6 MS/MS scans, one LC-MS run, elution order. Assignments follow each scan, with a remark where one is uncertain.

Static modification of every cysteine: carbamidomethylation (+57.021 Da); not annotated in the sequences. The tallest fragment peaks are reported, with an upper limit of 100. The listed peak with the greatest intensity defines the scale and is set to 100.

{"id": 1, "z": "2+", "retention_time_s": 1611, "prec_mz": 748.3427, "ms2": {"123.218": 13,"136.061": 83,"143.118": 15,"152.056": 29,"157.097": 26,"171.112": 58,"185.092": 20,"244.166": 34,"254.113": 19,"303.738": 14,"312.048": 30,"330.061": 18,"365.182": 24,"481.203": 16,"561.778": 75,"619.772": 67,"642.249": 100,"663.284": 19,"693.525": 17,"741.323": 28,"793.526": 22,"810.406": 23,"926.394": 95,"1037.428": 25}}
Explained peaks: 244.166 -> y2 +PK, 642.249 -> y6, 741.323 -> y7 +V, 926.394 -> y9 +GQ, 619.772 -> y12^2+ +PSQ, 663.284 -> y13^2+ +S, 171.112 -> b2 +VA, 1037.428 -> y10-NH3, 143.118 -> a2, 157.097 -> int(VG), 185.092 -> int(SP)
Peptide call: VASPSQGQVGSSS(+79.97)PK
Estimated confidence: likely
Also possible: VASPSQGQVGSS(+79.97)SPK (unlikely); VASPSQGQVGS(+79.97)SSPK (unlikely)

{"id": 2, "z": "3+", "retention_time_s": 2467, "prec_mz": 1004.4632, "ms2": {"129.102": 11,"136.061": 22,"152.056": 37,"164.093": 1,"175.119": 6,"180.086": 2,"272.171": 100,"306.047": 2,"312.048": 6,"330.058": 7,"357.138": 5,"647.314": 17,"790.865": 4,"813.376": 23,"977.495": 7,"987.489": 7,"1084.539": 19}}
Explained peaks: 175.119 -> y1 +R, 272.171 -> y2 +P, 647.314 -> y5 +PYD, 987.489 -> y9, 1084.539 -> y10 +P, 977.495 -> b11, 790.865 -> y16-H3PO4^2+, 357.138 -> int(PSGD)
Peptide call: AAKPGPAEAPSPTASPSGDAS(+79.97)PPATAPYDPR
Estimated confidence: possible
Also possible: AAKPGPAEAPSPTAS(+79.97)PSGDASPPATAPYDPR (unlikely); AAKPGPAEAPSPTASPS(+79.97)GDASPPATAPYDPR (unlikely)

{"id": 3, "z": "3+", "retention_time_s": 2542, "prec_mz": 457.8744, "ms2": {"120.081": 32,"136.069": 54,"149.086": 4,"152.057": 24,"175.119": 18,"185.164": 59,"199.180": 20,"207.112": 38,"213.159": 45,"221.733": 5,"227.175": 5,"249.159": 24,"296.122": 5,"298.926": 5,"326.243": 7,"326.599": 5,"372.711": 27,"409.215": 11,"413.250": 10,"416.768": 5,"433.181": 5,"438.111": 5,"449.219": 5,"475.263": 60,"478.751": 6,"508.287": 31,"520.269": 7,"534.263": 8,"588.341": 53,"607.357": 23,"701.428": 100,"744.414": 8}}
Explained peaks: 175.119 -> y1 +R, 409.215 -> y3 +YA, 508.287 -> y4 +V, 607.357 -> y5 +V, 744.414 -> y6 +H, 372.711 -> y6^2+, 478.751 -> y8^2+ +PD, 520.269 -> y9-H3PO4^2+, 207.112 -> a2, 120.081 -> Imm-F
Peptide call: SFT(+79.97)PDHVVYAR
Estimated confidence: probable
Also possible: S(+79.97)FTPDHVVYAR (unlikely)
Error: -0.5 ppm; Matched intensity: 28%

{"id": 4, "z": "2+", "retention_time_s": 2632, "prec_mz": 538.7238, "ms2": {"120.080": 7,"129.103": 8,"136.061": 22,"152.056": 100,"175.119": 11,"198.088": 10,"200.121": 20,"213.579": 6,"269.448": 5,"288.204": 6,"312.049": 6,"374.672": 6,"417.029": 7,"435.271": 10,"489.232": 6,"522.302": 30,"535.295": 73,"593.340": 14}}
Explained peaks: 175.119 -> y1 +R, 288.204 -> y2 +L, 435.271 -> y3 +F, 522.302 -> y4 +S, 593.340 -> y5 +A, 120.080 -> Imm-F
Peptide call: S(+79.97)DSNASFLR
Estimated confidence: possible
Also possible: SDS(+79.97)NASFLR (unlikely)

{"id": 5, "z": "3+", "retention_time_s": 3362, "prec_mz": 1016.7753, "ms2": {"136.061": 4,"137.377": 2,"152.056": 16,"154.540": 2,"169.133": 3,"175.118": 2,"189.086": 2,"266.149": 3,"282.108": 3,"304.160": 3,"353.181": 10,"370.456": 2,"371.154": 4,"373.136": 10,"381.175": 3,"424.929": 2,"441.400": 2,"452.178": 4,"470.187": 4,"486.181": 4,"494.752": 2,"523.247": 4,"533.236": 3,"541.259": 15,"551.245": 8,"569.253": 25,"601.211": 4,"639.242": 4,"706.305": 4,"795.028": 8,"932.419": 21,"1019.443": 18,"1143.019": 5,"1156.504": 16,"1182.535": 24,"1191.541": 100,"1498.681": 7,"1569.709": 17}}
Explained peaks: 175.118 -> y1 +R, 304.160 -> y2 +E, 706.305 -> y5 +WSE, 932.419 -> y7 +PE, 1019.443 -> y8 +S, 1156.504 -> y9 +H, 1498.681 -> y13, 1569.709 -> y14 +A, 1143.019 -> y21^2+, 1191.541 -> y22^2+ +P, 189.086 -> b2 +ST, 1182.535 -> y22-H2O^2+, 373.136 -> b4-H3PO4, 470.187 -> b5-H3PO4, 569.253 -> b6-H3PO4, 371.154 -> int(PGSE), 486.181 -> int(PGSED), 601.211 -> int(PGSEDD)
Peptide call: STDS(+79.97)PVPGSEDDLVAGATLHSPEWSEER
Estimated confidence: probable
Also possible: none
Error: +0.2 ppm; Matched intensity: 73%; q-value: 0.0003

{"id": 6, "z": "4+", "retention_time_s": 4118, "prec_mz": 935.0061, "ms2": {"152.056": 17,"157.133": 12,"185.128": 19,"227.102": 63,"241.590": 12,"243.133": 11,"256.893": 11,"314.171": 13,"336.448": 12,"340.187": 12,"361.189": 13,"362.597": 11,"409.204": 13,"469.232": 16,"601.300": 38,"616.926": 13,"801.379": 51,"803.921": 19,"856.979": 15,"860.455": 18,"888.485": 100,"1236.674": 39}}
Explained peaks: 888.485 -> y16^2+, 185.128 -> b2 +IA, 314.171 -> b3 +E, 1236.674 -> b11, 803.921 -> b14^2+ +QQN, 860.455 -> b15^2+ +I, 157.133 -> a2, 227.102 -> int(PE), 243.133 -> int(EL), 340.187 -> int(EIP), 469.232 -> int(EIPE)
Peptide call: IAELEM(+15.99)GLLHLQQNIEIPEISLPIHPM(+15.99)ITNVAK
Estimated confidence: possible
Also possible: none

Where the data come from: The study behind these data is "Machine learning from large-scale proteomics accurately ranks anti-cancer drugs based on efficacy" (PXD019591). The analysed material came from Homo sapiens. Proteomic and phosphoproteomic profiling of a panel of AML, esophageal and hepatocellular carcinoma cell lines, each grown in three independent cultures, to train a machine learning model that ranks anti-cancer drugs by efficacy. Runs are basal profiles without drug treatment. Conditions of this sample: material: cancer cell line. Cleavage enzyme: trypsin. These spectra were measured on Q Exactive Plus.